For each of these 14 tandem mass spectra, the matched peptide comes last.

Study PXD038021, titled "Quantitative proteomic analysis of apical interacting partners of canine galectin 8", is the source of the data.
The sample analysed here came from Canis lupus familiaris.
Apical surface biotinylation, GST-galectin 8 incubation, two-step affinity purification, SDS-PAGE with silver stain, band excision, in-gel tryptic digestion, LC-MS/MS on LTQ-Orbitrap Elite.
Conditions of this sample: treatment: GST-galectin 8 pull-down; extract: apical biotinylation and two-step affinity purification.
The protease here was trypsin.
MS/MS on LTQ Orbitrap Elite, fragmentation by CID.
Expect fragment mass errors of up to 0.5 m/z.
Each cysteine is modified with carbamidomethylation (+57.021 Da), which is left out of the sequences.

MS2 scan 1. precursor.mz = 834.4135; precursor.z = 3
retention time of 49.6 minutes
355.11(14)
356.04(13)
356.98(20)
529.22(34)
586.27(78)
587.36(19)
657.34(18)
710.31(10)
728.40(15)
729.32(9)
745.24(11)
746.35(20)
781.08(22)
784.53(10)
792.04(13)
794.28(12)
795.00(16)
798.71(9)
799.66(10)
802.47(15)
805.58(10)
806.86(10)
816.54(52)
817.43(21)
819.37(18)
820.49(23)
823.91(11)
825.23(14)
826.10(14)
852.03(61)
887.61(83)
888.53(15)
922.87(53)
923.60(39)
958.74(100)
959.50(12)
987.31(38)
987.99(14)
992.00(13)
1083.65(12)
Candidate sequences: {"GRGAAGPGGAGGGAGPGAAAAAAAAAAGPGAER": "90%"}
Mass error: -3.7 ppm; Bonds covered: 7 of 32; From protein: Alpha-2A adrenergic receptor (ADRA2A, A0A8I3Q7S8); Location: 298-330
Marked peaks: 529.22 [y5], 586.27 [y6], 587.36 [y6 iso1], 657.34 [y7], 710.31 [b20^2+ or y8-H2O], 728.40 [y8], 729.32 [y8 iso1], 745.24 [b21^2+ or y19-H2O^2+], 781.08 [b22^2+ or y20-H2O^2+], 816.54 [b23^2+], 852.03 [b24^2+], 887.61 [b25^2+], 922.87 [b26^2+], 958.74 [b27^2+], 987.31 [b28^2+], 1083.65 [y13]

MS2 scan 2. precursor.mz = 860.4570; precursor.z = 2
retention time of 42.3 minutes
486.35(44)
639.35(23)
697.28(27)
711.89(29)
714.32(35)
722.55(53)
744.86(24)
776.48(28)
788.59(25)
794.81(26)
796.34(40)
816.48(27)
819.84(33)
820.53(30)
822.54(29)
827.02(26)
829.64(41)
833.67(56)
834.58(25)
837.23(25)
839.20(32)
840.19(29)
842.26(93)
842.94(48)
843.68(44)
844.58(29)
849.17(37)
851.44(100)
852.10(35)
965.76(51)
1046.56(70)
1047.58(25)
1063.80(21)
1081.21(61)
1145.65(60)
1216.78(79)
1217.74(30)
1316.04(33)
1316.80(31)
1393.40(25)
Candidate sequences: {"EFKVAVNGVHSLEYK": "99%"}
Mass error: +0.2 ppm; Bonds covered: 9 of 14
Marked peaks: 486.35 [b4-H2O], 639.35 [y5], 722.55 [y13^2+], 776.48 [y6], 788.59 [b7], 796.34 [y14^2+], 851.44 [prec-H2O^2+], 1046.56 [y9], 1047.58 [y9 iso1], 1063.80 [b10-H2O], 1145.65 [y10], 1216.78 [y11], 1217.74 [y11 iso1], 1316.04 [y12]

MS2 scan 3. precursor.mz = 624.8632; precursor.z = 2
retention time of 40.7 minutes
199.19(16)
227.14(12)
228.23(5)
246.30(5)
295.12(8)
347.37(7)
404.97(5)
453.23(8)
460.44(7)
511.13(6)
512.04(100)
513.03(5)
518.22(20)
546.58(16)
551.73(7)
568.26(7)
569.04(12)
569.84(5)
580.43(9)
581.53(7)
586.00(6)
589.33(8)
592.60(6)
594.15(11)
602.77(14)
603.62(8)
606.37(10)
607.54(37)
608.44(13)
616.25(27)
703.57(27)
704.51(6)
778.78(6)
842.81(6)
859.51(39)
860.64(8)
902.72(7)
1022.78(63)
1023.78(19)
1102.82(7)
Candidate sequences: {"LLYGVNEITVK": "99%"}
Mass error: -0.6 ppm; Bonds covered: 8 of 10; From protein: Polyamine-transporting ATPase 13A3 (ATP13A3, A0A8C0T631); Location: 189-199
Marked peaks: 199.19 [a2], 227.14 [b2], 246.30 [y2], 295.12 [y5^2+], 347.37 [y3], 460.44 [y4], 512.04 [y9^2+], 546.58 [b5], 589.33 [y5], 616.25 [prec-H2O^2+], 703.57 [y6], 704.51 [y6 iso1], 859.51 [y8], 860.64 [y8 iso1], 902.72 [b8], 1022.78 [y9], 1023.78 [y9 iso1], 1102.82 [b10]

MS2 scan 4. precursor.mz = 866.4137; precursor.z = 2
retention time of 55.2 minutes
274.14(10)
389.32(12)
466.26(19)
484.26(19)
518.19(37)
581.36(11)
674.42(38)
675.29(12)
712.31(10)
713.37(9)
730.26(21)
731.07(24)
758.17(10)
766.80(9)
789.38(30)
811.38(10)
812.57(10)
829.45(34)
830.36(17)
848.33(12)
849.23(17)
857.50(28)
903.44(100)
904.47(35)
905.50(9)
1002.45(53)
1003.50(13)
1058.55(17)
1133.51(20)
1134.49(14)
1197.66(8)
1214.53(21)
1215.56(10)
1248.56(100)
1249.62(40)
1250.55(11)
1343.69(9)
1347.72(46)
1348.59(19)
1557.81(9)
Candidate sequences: {"EAALVDMVNDGVEDVR": "99%"}
Mass error: -1.0 ppm; Bonds covered: 12 of 15
Marked peaks: 274.14 [y2], 389.32 [y3], 466.26 [b5-H2O], 484.26 [b5], 518.19 [y4], 581.36 [b6-H2O], 674.42 [y6], 675.29 [y6 iso1], 712.31 [b7-H2O], 730.26 [b7], 731.07 [y13^2+], 789.38 [y7], 811.38 [b8-H2O], 829.45 [b8], 830.36 [b8 iso1], 857.50 [prec-H2O^2+], 903.44 [y8], 904.47 [y8 iso1], 1002.45 [y9], 1003.50 [y9 iso1], 1058.55 [b10], 1133.51 [y10], 1134.49 [y10 iso1], 1214.53 [b12], 1215.56 [b12 iso1], 1248.56 [y11], 1249.62 [y11 iso1], 1343.69 [b13], 1347.72 [y12], 1348.59 [y12 iso1], 1557.81 [b15]

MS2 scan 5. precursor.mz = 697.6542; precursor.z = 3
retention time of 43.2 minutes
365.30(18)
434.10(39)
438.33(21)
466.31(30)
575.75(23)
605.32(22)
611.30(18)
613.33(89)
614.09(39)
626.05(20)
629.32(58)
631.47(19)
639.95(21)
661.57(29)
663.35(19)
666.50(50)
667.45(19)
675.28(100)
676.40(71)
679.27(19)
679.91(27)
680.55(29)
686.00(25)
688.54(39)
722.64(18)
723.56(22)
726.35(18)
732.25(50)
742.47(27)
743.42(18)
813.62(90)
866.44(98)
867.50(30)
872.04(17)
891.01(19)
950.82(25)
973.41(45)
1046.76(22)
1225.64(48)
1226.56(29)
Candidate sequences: {"GSPHFNPEPDAEALYTAM(ox)K": "90%"}
Mass error: -0.4 ppm; Bonds covered: 8 of 18
Marked peaks: 365.30 [y3], 434.10 [b8^2+], 466.31 [y4], 611.30 [y5-H2O], 613.33 [y11^2+], 629.32 [y5], 639.95 [b12^2+], 666.50 [b13-H2O^2+], 675.28 [b13^2+], 726.35 [y13^2+], 732.25 [b14^2+], 742.47 [y6], 813.62 [b15^2+ or y7], 866.44 [b8], 867.50 [b8 iso1], 973.41 [b18^2+], 1225.64 [y11], 1226.56 [y11 iso1]

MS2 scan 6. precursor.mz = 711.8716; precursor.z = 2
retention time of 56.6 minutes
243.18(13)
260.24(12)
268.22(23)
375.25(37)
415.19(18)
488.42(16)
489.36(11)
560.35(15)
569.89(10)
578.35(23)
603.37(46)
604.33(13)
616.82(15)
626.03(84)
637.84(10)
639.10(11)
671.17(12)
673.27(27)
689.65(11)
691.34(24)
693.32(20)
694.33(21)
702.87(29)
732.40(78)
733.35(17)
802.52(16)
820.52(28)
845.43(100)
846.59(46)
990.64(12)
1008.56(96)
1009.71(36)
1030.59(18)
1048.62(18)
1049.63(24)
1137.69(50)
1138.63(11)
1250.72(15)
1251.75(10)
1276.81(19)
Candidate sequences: {"ATLEYLEDIDLK": "99%"}
Mass error: -0.2 ppm; Bonds covered: 10 of 11
Marked peaks: 243.18 [y2-NH3], 260.24 [y2], 268.22 [b3-H2O], 375.25 [y3], 415.19 [b4], 488.42 [y4], 560.35 [b5-H2O], 578.35 [b5], 603.37 [y5], 604.33 [y5 iso1], 626.03 [y10^2+], 673.27 [b6-H2O], 691.34 [b6], 702.87 [prec-H2O^2+], 732.40 [y6], 733.35 [y6 iso1], 802.52 [b7-H2O], 820.52 [b7], 845.43 [y7], 846.59 [y7 iso1], 990.64 [y8-H2O], 1008.56 [y8], 1009.71 [y8 iso1], 1030.59 [b9-H2O], 1048.62 [b9], 1137.69 [y9], 1138.63 [y9 iso1], 1250.72 [y10], 1251.75 [y10 iso1], 1276.81 [b11]

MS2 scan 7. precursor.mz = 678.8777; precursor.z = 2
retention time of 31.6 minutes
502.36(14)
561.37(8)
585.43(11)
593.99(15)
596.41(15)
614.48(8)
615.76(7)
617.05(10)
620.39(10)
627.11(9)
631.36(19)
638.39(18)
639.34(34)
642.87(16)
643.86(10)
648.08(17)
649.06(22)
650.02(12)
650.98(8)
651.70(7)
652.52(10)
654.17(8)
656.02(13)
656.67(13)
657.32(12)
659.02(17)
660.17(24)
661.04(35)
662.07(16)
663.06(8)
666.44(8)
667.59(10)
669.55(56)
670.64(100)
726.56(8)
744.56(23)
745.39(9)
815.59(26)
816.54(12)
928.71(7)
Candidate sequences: {"VAEELALEQARK": "99%"}
Mass error: -0.0 ppm; Bonds covered: 6 of 11
Marked peaks: 502.36 [y4], 593.99 [y10^2+], 614.48 [y5-NH3], 631.36 [y5], 669.55 [prec-H2O^2+], 744.56 [y6], 745.39 [y6 iso1], 815.59 [y7], 816.54 [y7 iso1], 928.71 [y8]

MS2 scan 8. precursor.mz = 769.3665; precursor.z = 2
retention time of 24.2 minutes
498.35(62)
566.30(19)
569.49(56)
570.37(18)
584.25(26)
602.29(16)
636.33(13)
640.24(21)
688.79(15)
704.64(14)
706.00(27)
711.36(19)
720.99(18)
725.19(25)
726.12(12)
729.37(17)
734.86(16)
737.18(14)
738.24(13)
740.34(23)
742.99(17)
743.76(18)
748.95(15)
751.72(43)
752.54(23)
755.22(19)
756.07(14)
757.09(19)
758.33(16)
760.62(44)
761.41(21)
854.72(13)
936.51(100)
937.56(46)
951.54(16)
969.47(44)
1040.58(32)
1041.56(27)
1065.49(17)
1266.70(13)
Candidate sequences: {"GAGAESEPQAAAPEPR": "90%"}
Mass error: +1.0 ppm; Bonds covered: 7 of 15; From protein: Na(+)/H(+) exchange regulatory cofactor NHE-RF (NHERF1, A0A8P0SA85); Location: 130-145
Marked peaks: 498.35 [y4], 569.49 [y5], 570.37 [y5 iso1], 584.25 [b7-H2O], 602.29 [b7], 640.24 [y6], 711.36 [y7], 760.62 [prec-H2O^2+], 936.51 [y9], 937.56 [y9 iso1], 951.54 [b11-H2O], 969.47 [b11], 1040.58 [b12], 1041.56 [b12 iso1], 1065.49 [y10], 1266.70 [b14]

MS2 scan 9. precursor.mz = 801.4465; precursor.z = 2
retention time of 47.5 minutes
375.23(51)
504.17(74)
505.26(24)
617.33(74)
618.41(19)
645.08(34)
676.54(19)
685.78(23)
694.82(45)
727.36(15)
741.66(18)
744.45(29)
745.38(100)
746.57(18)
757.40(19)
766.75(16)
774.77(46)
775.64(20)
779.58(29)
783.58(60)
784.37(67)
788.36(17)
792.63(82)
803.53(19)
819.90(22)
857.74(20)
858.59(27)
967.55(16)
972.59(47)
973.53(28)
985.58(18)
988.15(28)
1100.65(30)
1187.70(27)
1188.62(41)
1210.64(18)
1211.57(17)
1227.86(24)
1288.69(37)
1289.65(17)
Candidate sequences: {"LTVTSQNLQLESLR": "99%"}
Mass error: +0.0 ppm; Bonds covered: 10 of 13; From protein: Ia antigen-associated invariant chain (CD74, A0A8C0S1K8); Location: 65-78
Marked peaks: 375.23 [y3], 504.17 [y4], 505.26 [y4 iso1], 617.33 [y5], 618.41 [y5 iso1], 645.08 [y11^2+], 694.82 [y12^2+], 727.36 [b7-NH3], 744.45 [b7], 745.38 [y6], 746.57 [y6 iso1], 792.63 [prec-H2O^2+], 858.59 [y7], 967.55 [b9-H2O], 972.59 [y8], 973.53 [y8 iso1], 985.58 [b9], 1100.65 [y9], 1187.70 [y10], 1210.64 [b11-NH3], 1211.57 [b11-NH3 iso1], 1288.69 [y11], 1289.65 [y11 iso1]

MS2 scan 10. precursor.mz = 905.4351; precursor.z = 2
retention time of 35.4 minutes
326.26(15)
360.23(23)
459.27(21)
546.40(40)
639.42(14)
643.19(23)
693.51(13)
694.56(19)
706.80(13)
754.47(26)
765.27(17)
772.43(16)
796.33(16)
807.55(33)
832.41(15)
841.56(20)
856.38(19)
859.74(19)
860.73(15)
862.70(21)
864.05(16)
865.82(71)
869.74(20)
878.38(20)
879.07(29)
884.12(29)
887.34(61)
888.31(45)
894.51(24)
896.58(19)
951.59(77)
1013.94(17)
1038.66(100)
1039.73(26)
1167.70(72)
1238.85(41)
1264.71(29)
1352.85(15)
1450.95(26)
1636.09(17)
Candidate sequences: {"LDTELAESGSNFSVGQR": "99%"}
Mass error: +0.9 ppm; Bonds covered: 10 of 16
Marked peaks: 360.23 [y3], 459.27 [b4 or y4], 546.40 [y5], 693.51 [y6], 754.47 [b7-H2O], 772.43 [b7], 807.55 [y7], 841.56 [b8-H2O], 859.74 [b8], 894.51 [y8], 896.58 [prec-H2O^2+], 951.59 [y9], 1038.66 [y10], 1039.73 [y10 iso1], 1167.70 [y11], 1238.85 [y12], 1264.71 [b12], 1450.95 [b14], 1636.09 [b16]

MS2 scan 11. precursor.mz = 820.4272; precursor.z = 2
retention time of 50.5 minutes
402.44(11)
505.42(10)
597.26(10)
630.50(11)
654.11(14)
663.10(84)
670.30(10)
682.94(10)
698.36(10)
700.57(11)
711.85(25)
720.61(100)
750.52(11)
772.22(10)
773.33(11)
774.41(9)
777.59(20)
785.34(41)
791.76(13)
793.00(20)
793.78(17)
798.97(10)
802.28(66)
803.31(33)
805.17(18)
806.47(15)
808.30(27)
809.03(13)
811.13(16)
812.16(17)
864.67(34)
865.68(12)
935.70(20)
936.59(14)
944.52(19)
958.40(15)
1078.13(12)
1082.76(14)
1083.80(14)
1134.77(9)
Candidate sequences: {"SLNDQFASFIDKVR": "99%"}
Mass error: +2.0 ppm; Bonds covered: 7 of 13; From protein: Keratin 4 (KRT4, A0A8C0NYS3); Location: 112-125
Marked peaks: 402.44 [y3], 630.50 [y5], 720.61 [y12^2+], 777.59 [y6], 864.67 [y7], 865.68 [y7 iso1], 935.70 [y8], 936.59 [y8 iso1], 1082.76 [y9]

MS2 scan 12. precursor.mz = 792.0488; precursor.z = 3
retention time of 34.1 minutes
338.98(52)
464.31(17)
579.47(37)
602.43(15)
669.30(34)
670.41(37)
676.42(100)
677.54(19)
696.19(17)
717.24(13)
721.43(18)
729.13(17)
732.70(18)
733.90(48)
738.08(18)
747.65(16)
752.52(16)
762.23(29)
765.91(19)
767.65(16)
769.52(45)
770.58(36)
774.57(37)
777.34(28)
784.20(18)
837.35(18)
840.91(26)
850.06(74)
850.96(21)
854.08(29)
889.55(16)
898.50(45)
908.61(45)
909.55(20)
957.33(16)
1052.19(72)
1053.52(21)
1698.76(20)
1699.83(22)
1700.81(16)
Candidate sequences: {"IVRGDQPAAGGDSDDDEPPPLPR": "90%"}
Mass error: +2.1 ppm; Bonds covered: 8 of 22
Marked peaks: 338.98 [y6^2+], 464.31 [y4-H2O], 579.47 [y5], 669.30 [b6], 670.41 [b14^2+], 676.42 [y6], 677.54 [y6 iso1], 721.43 [y21^3+], 733.90 [y14^2+], 769.52 [y15^2+], 837.35 [b8], 840.91 [b17-H2O^2+], 850.06 [b17^2+], 889.55 [b18-H2O^2+], 898.50 [b18^2+], 908.61 [b9], 909.55 [b9 iso1], 1052.19 [b21^2+], 1698.76 [b17], 1699.83 [b17 iso1]

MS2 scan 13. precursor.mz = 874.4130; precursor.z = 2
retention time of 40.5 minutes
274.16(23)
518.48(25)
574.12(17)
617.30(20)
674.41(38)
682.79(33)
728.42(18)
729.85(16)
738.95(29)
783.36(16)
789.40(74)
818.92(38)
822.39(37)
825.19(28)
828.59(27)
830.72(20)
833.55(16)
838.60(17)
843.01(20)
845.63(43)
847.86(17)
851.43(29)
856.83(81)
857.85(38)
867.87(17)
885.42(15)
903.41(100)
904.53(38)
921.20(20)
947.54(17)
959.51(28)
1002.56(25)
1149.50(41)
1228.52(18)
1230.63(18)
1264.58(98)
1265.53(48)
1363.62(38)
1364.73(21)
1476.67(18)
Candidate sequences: {"EAALVDM(ox)VNDGVEDVR": "99%"}
Mass error: +1.2 ppm; Bonds covered: 11 of 15
Marked peaks: 274.16 [y2], 518.48 [y4], 617.30 [y5], 674.41 [y6], 682.79 [y12^2+], 728.42 [b7-H2O], 729.85 [y13-H2O^2+], 738.95 [y13^2+], 789.40 [y7], 845.63 [b8], 885.42 [y8-H2O], 903.41 [y8], 904.53 [y8 iso1], 959.51 [b9], 1002.56 [y9], 1149.50 [y10], 1230.63 [b12], 1264.58 [y11], 1265.53 [y11 iso1], 1363.62 [y12], 1364.73 [y12 iso1], 1476.67 [y13]

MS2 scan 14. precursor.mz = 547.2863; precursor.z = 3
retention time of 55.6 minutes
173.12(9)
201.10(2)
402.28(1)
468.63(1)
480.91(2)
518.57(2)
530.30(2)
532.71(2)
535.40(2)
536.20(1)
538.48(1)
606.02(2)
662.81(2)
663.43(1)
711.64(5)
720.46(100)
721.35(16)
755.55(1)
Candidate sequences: {"SLNDQFASFIDKVR": "90%"}
Mass error: +0.3 ppm; Bonds covered: 1 of 13; From protein: Keratin 4 (KRT4, A0A8C0NYS3); Location: 112-125
Marked peaks: 173.12 [a2], 201.10 [b2], 530.30 [a5], 711.64 [y12-H2O^2+], 720.46 [y12^2+]